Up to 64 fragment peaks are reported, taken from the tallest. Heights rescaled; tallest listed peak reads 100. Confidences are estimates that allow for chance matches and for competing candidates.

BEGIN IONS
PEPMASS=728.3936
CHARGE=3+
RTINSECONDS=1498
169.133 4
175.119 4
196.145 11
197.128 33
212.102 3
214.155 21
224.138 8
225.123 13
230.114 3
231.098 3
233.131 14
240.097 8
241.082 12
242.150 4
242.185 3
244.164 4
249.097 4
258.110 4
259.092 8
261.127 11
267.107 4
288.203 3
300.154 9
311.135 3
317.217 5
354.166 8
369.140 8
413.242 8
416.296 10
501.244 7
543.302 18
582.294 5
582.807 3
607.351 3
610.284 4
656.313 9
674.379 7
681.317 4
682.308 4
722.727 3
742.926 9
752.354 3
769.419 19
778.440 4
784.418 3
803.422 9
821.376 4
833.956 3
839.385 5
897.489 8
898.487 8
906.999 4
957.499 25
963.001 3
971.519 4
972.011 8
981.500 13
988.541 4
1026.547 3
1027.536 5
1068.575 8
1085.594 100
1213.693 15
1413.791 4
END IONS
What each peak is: no ion series assigned
Potential peptides: none found

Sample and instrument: The material is from Hyphomicrobium sp. MC8b. Recorded for this sample: strain: MC8b; material: cells; medium: mineral minimal medium; time: exponential phase; genome: PRJEB40967. Peptides were produced with trypsin as the protease. The peptides were measured on Q Exactive HF.